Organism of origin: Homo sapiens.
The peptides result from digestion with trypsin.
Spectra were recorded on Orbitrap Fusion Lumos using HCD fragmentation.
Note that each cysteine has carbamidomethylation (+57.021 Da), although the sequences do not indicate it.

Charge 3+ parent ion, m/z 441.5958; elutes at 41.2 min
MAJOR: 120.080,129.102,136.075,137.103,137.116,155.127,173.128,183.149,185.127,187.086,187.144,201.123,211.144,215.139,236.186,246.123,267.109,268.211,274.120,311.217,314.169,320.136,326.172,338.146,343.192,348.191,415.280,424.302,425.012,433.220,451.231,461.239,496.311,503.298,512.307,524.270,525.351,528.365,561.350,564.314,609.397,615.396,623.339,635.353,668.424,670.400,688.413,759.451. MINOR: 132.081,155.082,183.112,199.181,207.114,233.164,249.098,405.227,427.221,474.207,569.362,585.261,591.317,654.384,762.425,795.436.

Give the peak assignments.
y1 = 155.127, y2 = 268.211, y3 = 415.280, y4 = 528.365, y5 = 615.396, y6 = 762.425, b2 = 236.186, b5 = 561.350, y1-H2O = 137.116, internal-PLD = 326.172, internal-SLF = 348.191, imm F = 120.080

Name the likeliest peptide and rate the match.
1) K(+8.01)VPLDM(+15.99)SLFLK(+8.01)	confident, 99%

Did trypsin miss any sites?
No.

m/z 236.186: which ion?
That's b2 at m/z 236.186, in other words the first 2 residues (KV), charge 1+.

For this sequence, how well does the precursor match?
Taking 441.5956 as the calculated m/z, the error equals +0.4 ppm.